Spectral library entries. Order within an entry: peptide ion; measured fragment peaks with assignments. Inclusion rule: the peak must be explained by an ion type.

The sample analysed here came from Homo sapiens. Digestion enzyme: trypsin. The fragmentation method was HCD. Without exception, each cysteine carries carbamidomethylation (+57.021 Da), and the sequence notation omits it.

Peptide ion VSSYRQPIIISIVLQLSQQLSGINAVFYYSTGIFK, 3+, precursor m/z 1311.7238
m_z=101.07 | i=33 | ion=imm Q
m_z=120.08 | i=74 | ion=imm F
m_z=129.10 | i=43 | ion=y_1-H2O
m_z=130.09 | i=15 | ion=y_1-NH3
m_z=136.08 | i=49 | ion=imm Y
m_z=147.11 | i=21 | ion=y_1
m_z=173.13 | i=16 | ion=int(IS-CO)
m_z=183.15 | i=14 | ion=int(PI-CO)
m_z=185.17 | i=18 | ion=int(IV-CO)
m_z=199.18 | i=16 | ion=int(II-CO)
m_z=201.12 | i=35 | ion=int(IS)
m_z=211.14 | i=24 | ion=int(PI)
m_z=213.16 | i=34 | ion=int(IV)
m_z=214.16 | i=19 | ion=int(LQ-CO)
m_z=216.10 | i=33 | ion=int(SQ)
m_z=227.18 | i=16 | ion=int(II)
m_z=228.14 | i=11 | ion=int(IN)
m_z=242.15 | i=72 | ion=int(LQ)
m_z=257.12 | i=18 | ion=int(QQ)
m_z=276.17 | i=13 | ion=y_2-H2O
m_z=282.18 | i=17 | ion=int(SIV-H2O)
m_z=285.16 | i=20 | ion=int(GIN)
m_z=294.18 | i=68 | ion=y_2
m_z=296.20 | i=31 | ion=int(IIS-H2O)
m_z=300.19 | i=26 | ion=int(SIV)
m_z=311.14 | i=13 | ion=int(FY)
m_z=311.17 | i=22 | ion=int(QLS-H2O)
m_z=314.21 | i=12 | ion=int(IIS)
m_z=324.23 | i=13 | ion=int(PII)
m_z=327.13 | i=13 | ion=int(YY)
m_z=329.18 | i=21 | ion=int(QLS)
m_z=341.22 | i=28 | ion=int(VLQ)
m_z=344.16 | i=29 | ion=int(SQQ)
m_z=355.24 | i=14 | ion=int(LQL)
m_z=407.27 | i=12 | ion=y_3
m_z=413.28 | i=18 | ion=int(ISIV)
m_z=457.24 | i=31 | ion=int(QLSQ)
m_z=464.29 | i=44 | ion=y_4
m_z=466.25 | i=16 | ion=b_8²⁺
m_z=522.80 | i=34 | ion=b_9²⁺
m_z=565.34 | i=43 | ion=y_5
m_z=570.33 | i=14 | ion=b_10-H2O²⁺
m_z=579.34 | i=21 | ion=b_10²⁺
m_z=593.31 | i=29 | ion=b_5
m_z=613.85 | i=100 | ion=b_11-H2O²⁺
m_z=622.86 | i=47 | ion=b_11²⁺
m_z=652.37 | i=95 | ion=y_6
m_z=670.39 | i=62 | ion=b_12-H2O²⁺
m_z=679.40 | i=17 | ion=b_12²⁺
m_z=693.37 | i=13 | ion=a_6
m_z=721.36 | i=36 | ion=b_6
m_z=728.93 | i=23 | ion=b_13²⁺
m_z=815.43 | i=63 | ion=y_7
m_z=903.51 | i=24 | ion=a_8
m_z=906.04 | i=13 | ion=b_16²⁺
m_z=931.50 | i=63 | ion=b_8
m_z=978.50 | i=51 | ion=y_8
m_z=1016.60 | i=18 | ion=a_9
m_z=1044.59 | i=64 | ion=b_9
m_z=1125.57 | i=68 | ion=y_9
m_z=1129.68 | i=25 | ion=a_10
m_z=1157.67 | i=51 | ion=b_10
m_z=1224.64 | i=25 | ion=y_10
m_z=1226.70 | i=33 | ion=b_11-H2O
m_z=1244.70 | i=24 | ion=b_11
m_z=1295.66 | i=15 | ion=y_11
m_z=1329.79 | i=22 | ion=a_12
m_z=1357.79 | i=32 | ion=b_12
m_z=1409.72 | i=36 | ion=y_12
m_z=1428.86 | i=18 | ion=a_13
m_z=1456.86 | i=30 | ion=b_13
m_z=1569.95 | i=25 | ion=b_14
m_z=1579.82 | i=24 | ion=y_14
m_z=1666.85 | i=24 | ion=y_15
m_z=1698.00 | i=17 | ion=b_15
Match probability: 99%

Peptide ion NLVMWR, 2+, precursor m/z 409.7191
m_z=158.09 | i=3 | ion=y_1-NH3
m_z=159.09 | i=6 | ion=imm W
m_z=175.12 | i=18 | ion=y_1
m_z=185.16 | i=4 | ion=int(LV-CO)
m_z=200.14 | i=77 | ion=a_2
m_z=203.12 | i=2 | ion=int(VM-CO)
m_z=211.11 | i=2 | ion=b_2-NH3
m_z=213.16 | i=2 | ion=int(LV)
m_z=228.13 | i=16 | ion=b_2
m_z=231.11 | i=1 | ion=int(VM)
m_z=290.13 | i=4 | ion=int(MW-CO)
m_z=309.19 | i=2 | ion=b_3-H2O
m_z=310.17 | i=2 | ion=b_3-NH3
m_z=318.13 | i=3 | ion=int(MW)
m_z=327.20 | i=7 | ion=b_3
m_z=344.17 | i=14 | ion=y_2-NH3
m_z=361.20 | i=16 | ion=y_2
m_z=475.21 | i=4 | ion=y_3-NH3
m_z=492.24 | i=65 | ion=y_3
m_z=574.28 | i=3 | ion=y_4-NH3
m_z=591.30 | i=100 | ion=y_4
m_z=704.39 | i=5 | ion=y_5
Match probability: 99%